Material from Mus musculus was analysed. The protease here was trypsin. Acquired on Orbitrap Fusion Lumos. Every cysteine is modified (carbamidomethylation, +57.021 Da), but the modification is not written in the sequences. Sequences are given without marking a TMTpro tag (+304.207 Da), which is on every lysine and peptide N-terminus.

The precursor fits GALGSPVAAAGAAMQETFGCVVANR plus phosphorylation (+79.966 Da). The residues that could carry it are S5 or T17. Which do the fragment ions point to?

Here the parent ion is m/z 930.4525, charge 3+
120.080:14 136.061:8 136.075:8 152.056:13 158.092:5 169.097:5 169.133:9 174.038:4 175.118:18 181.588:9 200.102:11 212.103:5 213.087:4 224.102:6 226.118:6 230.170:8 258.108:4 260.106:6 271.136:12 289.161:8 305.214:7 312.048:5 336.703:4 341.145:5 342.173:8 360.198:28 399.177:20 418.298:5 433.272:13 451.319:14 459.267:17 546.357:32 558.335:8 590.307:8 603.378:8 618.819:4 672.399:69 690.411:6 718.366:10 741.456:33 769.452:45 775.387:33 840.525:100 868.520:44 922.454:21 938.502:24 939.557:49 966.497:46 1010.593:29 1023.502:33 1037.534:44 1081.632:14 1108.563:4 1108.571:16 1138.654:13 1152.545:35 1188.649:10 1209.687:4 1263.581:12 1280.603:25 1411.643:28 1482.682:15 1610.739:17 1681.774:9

Answer: S5 (GALGS[Phospho]PVAAAGAAMQETFGCVVANR). Evidence: b7 at 966.497, b8 at 1037.534 and y10 at 1152.545. Fits S5. Does not fit T17.

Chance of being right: 99%
Peak labels: 175.118 (y1), 289.161 (y2), 360.198 (y3), 459.267 (y4), 558.335 (y5), 718.366 (y6), 775.387 (y7), 922.454 (y8), 1023.502 (y9), 1152.545 (y10), 1280.603 (y11), 1411.643 (y12), 1482.682 (y13), 1610.739 (y15), 1681.774 (y16), 433.272 (b2), 546.357 (b3), 603.378 (b4), 966.497 (b7), 1037.534 (b8), 1108.571 (b9), 158.092 (y1-NH3), 1263.581 (y11-NH3), 672.399 (b5-H3PO4), 769.452 (b6-H3PO4), 868.520 (b7-H3PO4), 939.557 (b8-H3PO4), 1010.593 (b9-H3PO4), 1081.632 (b10-H3PO4), 1138.654 (b11-H3PO4), 1209.687 (b12-H3PO4), 938.502 (a7), 200.102 (AAG internal), 258.108 (QE internal), 260.106 (MQ internal), 120.080 (Imm-F), 305.214 (intact tag)